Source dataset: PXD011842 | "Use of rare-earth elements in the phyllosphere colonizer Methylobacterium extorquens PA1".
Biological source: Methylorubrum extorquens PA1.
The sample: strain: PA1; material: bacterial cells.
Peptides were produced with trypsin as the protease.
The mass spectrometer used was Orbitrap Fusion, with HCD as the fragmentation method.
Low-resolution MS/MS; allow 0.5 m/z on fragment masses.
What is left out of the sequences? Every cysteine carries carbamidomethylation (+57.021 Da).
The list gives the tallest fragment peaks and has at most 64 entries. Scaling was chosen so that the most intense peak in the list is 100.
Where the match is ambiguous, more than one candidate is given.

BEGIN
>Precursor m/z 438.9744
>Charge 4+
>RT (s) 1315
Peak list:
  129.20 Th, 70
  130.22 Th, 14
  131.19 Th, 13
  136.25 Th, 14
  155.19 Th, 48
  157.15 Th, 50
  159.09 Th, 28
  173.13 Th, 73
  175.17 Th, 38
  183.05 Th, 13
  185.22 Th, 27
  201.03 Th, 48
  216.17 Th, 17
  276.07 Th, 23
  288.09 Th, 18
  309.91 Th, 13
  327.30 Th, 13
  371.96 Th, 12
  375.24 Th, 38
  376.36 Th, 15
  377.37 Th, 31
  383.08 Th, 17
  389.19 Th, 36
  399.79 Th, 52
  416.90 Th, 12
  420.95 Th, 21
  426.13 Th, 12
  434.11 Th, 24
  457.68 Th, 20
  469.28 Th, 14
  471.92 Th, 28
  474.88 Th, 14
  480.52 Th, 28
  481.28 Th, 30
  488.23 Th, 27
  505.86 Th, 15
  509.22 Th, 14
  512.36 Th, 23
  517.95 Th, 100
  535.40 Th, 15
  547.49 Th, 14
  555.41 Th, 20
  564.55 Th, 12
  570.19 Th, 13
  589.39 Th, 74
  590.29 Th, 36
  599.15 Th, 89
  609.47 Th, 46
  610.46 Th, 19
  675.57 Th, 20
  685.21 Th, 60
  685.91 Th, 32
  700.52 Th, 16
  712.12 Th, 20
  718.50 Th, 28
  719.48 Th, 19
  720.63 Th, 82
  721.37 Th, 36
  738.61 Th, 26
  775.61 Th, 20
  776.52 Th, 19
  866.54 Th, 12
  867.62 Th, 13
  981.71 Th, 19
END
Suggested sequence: LAEAGDSKDKEGYLTR (prob. 0.99)
Molecular formula: C74H121N21O28
Theoretical neutral mass: 1751.8690 Da
Precursor mass error: -0.3 ppm
Explained intensity: 34%
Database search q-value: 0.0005
Residues the ladder does not order: L1-A2, G5-D6, G12-Y13
Peak labels:
| m/z | ion |
|---|---|
| 175.17 | y1 |
| 276.07 | y2 |
| 389.19 | y3 |
| 609.47 | y5 |
| 738.61 | y6 |
| 866.54 | y7 |
| 981.71 | y8 |
| 555.41 | y9 2+ |
| 599.15 | y10 2+ |
| 399.79 | y10 3+ |
| 685.21 | y12 2+ |
| 720.63 | y13 2+ |
| 185.22 | b2 |
| 535.40 | y4-NH3 |
| 157.15 | a2 or y1-H2O |
| 136.25 | imm. Y |
| 610.46 | y5 iso1 |